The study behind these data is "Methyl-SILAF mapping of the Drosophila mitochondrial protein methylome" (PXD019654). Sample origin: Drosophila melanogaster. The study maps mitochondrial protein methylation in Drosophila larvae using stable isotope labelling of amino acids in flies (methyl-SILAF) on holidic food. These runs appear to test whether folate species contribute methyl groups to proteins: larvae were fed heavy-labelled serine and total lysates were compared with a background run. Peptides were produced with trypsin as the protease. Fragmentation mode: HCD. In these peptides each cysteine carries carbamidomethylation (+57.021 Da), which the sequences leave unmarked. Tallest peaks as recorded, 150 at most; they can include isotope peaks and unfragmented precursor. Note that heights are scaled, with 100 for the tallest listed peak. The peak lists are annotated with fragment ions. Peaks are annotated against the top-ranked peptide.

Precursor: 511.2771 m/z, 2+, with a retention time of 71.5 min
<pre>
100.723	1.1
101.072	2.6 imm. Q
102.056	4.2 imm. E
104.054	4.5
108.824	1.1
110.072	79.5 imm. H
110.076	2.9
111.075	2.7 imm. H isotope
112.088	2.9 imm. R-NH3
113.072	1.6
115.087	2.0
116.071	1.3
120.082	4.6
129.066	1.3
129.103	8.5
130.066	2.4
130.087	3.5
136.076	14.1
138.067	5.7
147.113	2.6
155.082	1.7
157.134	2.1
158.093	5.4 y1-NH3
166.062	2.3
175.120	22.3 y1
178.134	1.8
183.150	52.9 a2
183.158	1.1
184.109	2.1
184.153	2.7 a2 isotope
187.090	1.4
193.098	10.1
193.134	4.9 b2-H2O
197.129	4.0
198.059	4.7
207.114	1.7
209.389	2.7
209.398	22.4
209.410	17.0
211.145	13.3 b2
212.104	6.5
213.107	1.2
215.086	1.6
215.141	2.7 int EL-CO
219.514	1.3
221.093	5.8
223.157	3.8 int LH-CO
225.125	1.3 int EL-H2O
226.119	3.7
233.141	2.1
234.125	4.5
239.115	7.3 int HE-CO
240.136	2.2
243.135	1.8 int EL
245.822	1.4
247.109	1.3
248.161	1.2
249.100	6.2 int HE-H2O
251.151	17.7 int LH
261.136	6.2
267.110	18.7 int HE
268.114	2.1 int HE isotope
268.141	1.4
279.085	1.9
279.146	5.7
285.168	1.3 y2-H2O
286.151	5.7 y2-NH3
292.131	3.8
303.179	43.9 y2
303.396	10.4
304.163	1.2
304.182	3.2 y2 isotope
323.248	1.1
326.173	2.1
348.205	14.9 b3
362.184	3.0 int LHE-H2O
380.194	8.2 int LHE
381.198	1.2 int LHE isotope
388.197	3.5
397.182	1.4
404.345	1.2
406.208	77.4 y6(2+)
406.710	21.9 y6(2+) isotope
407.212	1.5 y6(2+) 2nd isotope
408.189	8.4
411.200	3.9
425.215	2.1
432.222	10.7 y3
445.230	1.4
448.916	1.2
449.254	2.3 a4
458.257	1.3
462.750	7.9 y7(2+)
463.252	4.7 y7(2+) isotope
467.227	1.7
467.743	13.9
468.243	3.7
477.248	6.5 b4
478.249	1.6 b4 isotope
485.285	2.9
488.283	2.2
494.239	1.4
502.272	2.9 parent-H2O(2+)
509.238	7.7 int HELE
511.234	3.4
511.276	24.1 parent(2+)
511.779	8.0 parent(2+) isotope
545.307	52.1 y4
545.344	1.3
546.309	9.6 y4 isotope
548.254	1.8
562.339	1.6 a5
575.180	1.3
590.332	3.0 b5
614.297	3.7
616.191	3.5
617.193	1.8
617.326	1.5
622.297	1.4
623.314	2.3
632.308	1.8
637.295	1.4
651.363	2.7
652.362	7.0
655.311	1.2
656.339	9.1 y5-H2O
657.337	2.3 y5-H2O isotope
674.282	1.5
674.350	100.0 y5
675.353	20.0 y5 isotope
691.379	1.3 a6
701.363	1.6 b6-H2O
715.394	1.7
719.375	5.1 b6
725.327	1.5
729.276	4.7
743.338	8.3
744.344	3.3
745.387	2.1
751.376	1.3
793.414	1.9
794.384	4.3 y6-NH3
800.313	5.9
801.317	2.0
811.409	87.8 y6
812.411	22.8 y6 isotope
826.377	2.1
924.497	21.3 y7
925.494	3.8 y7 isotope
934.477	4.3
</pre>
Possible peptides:
1. PLHELEQR (99%)
Mods: none | Elemental formula: C44H72N14O14 | Calculated monoisotopic mass: 1020.5352 Da | Explained intensity: 73% | Bond coverage: 7 of 7 | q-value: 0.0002 | Taxon: Drosophila melanogaster | Cleavage: one end was not made by the enzyme